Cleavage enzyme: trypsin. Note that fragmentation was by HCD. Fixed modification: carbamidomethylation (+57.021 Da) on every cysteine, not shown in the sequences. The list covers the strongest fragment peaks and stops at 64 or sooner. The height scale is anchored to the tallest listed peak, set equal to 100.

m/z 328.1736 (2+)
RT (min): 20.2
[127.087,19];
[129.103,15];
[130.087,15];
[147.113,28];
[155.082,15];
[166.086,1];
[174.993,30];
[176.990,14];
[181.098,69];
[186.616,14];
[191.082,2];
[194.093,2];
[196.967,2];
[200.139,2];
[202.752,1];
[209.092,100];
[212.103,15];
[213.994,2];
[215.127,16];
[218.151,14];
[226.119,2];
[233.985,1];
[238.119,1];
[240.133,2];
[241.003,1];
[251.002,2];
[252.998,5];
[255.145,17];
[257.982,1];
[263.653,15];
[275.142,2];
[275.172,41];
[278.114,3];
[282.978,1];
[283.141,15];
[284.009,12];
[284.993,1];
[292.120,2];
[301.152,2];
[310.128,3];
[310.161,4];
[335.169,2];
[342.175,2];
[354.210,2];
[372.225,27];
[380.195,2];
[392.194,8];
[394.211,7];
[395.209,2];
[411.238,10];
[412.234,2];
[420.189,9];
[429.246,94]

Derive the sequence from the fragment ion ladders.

Since the precursor at m/z 328.1736 has charge 2+, its neutral mass is 654.333 Da.

y series from the C-terminal end, starting value H2O + H+ (19.018):
y1 147.113: +128.095 = K
y2 218.151: +71.038 = A
y3 275.172: +57.021 = G
y4 372.225: +97.053 = P
y5 429.246: +57.021 = G
Interval from the last y ion to the full peptide (MH+): 226.09 = a mass that would fit E + P

That gives [226.09]GPGAK; these steps do not settle the rest.

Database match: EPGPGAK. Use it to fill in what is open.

226.09 Da is EP, whose residues add up to 226.095.
Total: 654.334 Da calculated, 654.333 Da from the precursor.

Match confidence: 0.99
Ions assigned: 209.092 b2-H2O, 429.246 y5, 275.172 y3, 147.113 y1, 372.225 y4, 127.087 internal PG-CO, 215.127 y5²⁺, 212.103 internal GPG, 263.653 y6²⁺, 283.141 internal GPGA, 155.082 internal PG, 130.087 y1-NH3, 129.103 y1-H2O, 218.151 y2, 186.616 y4²⁺, 420.189 b5-H2O, 226.119 internal PGA, 200.139 y2-H2O, 380.195 internal PGPGA